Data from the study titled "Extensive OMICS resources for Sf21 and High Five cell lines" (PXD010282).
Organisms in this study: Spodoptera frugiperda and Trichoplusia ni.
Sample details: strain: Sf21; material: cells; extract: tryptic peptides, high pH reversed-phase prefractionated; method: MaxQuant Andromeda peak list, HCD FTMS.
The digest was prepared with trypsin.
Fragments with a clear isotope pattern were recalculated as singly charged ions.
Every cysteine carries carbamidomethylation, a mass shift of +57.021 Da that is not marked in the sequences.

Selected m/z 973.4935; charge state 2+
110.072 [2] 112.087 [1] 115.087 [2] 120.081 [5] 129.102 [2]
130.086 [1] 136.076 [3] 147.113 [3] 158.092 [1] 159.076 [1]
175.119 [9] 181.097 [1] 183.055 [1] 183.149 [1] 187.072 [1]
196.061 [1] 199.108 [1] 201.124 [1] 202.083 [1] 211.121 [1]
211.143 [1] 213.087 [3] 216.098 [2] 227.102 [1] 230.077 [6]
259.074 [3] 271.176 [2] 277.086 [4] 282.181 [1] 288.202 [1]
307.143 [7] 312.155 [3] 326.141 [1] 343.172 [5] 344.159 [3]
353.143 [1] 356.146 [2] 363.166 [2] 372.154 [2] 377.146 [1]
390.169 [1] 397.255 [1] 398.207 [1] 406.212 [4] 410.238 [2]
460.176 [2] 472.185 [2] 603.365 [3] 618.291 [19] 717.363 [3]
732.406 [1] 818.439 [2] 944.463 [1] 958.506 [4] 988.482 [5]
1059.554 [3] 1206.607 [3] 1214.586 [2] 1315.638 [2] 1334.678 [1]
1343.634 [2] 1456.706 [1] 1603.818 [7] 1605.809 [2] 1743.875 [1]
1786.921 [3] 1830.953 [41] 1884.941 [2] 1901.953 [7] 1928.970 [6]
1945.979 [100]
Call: DARPTAQFTPEELAMLR (prob. 99%)
Molecular formula: C84H136N24O27S; Mass error: -0.2 ppm; Explained intensity: 62%; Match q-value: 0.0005; Neutral mass: 1944.972 Da; Order not shown by the fragments: P4-A6, P10-E11, A14-M15
Peak labels: [(175.119, "y1"), (288.202, "y2"), (603.365, "y5"), (732.406, "y6"), (958.506, "y8"), (1059.554, "y9"), (1206.607, "y10"), (1334.678, "y11"), (1603.818, "y14"), (1830.953, "y16"), (187.072, "b2"), (343.172, "b3"), (988.482, "b9"), (1214.586, "b11"), (1343.634, "b12"), (1456.706, "b13"), (158.092, "y1-NH3"), (271.176, "y2-NH3"), (326.141, "b3-NH3"), (159.076, "a2"), (1945.979, "prec"), (356.146, "int(PEE)"), (398.207, "int(PTAQ)"), (112.087, "imm. R-NH3"), (120.081, "imm. F")]